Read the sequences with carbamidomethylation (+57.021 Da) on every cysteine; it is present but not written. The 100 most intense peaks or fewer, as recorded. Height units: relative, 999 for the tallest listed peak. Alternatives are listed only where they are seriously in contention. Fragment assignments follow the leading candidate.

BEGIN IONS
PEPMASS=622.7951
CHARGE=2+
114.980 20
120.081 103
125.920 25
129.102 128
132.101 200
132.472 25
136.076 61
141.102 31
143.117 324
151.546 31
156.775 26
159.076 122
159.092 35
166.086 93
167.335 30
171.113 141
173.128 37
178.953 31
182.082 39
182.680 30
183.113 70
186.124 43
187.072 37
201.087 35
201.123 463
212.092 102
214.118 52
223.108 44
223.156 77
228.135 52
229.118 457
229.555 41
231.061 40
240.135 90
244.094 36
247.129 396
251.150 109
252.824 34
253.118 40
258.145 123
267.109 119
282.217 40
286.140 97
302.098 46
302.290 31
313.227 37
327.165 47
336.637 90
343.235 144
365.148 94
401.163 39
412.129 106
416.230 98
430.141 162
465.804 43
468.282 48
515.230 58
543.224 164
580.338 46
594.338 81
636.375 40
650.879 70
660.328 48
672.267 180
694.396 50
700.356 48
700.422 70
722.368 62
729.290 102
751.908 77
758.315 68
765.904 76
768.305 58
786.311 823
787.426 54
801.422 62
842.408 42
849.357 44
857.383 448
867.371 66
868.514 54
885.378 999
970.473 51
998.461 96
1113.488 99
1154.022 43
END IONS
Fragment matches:
132.101: y1 +L
247.129: y2 +D
267.109: b2 +HE
430.141: b3 +M[Dioxidation]
543.224: b4 +I
672.267: b5 +E
336.637: b5^2
729.290: b6 +G
365.148: b6^2
786.311: b7 +G
885.378: b8 +V
998.461: b9 +I
1113.488: b10 +D
229.118: y2-H2O
412.129: b3-H2O
768.305: b7-H2O
867.371: b8-H2O
515.230: a4
758.315: a7
857.383: a8
970.473: a9
159.076: int EG-CO
187.072: int EG
214.118: int GGV
244.094: int EGG
Putative IDs: {"HEM[Dioxidation]IEGGVIDL": "90%"}
PTMs: dioxidation on M3
Elemental formula: C52H85N13O20S
Theoretical neutral mass: 1243.5755 Da
Mass error: +0.2 ppm
Matched intensity: 55%
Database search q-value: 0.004
Protein: ATP synthase subunit beta, mitochondrial (atp-2, P46561)
Residues: 257-267
Organism: Caenorhabditis elegans

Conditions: Taxonomy: Caenorhabditis elegans. Sample conditions: strain: syp-4::ha(ie29); gfp::cosa-1(meIs8); genotype: HA-tagged SYP-4, GFP-tagged COSA-1; material: meiotic nuclei from germline; time: young adult (48 hours after L1); medium: peptone-enriched nematode growth medium with E. coli OP50; treatment: bait: anti-HA antibody (SYP-4::HA); extract: anti-HA immunoprecipitation, in-gel digestion. The peptides come from proteins digested with chymotrypsin.